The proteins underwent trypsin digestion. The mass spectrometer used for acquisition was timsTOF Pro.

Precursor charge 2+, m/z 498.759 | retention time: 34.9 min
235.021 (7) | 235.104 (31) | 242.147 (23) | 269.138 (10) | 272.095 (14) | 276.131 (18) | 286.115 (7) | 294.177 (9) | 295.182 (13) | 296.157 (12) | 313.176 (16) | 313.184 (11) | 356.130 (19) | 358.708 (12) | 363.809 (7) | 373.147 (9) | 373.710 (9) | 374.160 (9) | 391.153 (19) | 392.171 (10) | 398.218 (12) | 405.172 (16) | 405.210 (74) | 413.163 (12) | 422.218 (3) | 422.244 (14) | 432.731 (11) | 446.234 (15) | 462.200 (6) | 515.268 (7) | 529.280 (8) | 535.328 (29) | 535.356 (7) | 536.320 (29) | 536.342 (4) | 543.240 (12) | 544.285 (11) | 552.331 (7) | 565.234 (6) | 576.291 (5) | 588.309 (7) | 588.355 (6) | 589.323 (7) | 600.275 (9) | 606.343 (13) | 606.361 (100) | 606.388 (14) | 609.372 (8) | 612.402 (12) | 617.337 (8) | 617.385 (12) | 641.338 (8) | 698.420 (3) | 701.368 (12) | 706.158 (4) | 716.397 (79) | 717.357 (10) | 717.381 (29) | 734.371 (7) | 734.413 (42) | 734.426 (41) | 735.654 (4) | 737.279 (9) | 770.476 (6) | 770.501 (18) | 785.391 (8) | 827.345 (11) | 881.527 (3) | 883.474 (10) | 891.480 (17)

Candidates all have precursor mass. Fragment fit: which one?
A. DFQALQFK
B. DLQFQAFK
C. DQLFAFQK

Option A.

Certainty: 0.98
Labelled peaks: {"235.104": "a2", "294.177": "y2", "373.147": "b3-H2O", "391.153": "b3", "405.210": "y3-NH3", "422.244": "y3", "432.731": "y7-NH3++", "462.200": "b4", "535.328": "y4", "589.323": "y5-NH3", "606.361": "y5", "717.381": "y6-NH3", "734.426": "y6"}